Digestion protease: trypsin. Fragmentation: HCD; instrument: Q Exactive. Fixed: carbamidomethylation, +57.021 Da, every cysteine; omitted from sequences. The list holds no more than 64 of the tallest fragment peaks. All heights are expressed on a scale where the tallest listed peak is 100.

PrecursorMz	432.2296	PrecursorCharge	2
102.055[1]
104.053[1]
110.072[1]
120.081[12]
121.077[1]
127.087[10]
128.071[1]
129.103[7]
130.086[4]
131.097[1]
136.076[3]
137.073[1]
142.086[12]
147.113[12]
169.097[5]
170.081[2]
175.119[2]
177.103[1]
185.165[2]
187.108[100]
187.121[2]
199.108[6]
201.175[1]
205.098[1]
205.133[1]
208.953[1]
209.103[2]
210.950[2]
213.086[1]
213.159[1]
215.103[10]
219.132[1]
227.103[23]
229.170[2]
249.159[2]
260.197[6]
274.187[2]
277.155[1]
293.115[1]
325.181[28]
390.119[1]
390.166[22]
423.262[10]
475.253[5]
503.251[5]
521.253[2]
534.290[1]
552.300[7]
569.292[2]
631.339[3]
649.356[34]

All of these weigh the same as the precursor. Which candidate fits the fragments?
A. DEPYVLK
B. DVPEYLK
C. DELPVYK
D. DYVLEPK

Selected: B, DVPEYLK. Matches among the b and y ions: 2 for A, 7 for B, 1 for C and 1 for D.

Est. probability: 99%
Fragment ions: y1 (147.11), y2 (260.20), y3 (423.26), y4 (552.30), y5 (649.36), y5(2+) (325.18), b2 (215.10), y1-H2O (129.10), y1-NH3 (130.09), y4-H2O (534.29), y5-H2O (631.34), a2 (187.11), PE-CO internal (199.11), PE internal (227.10), YL-CO internal (249.16), YL internal (277.16), EY internal (293.12), PEY internal (390.17), PEYL internal (503.25), immonium E (102.06), immonium Y (136.08)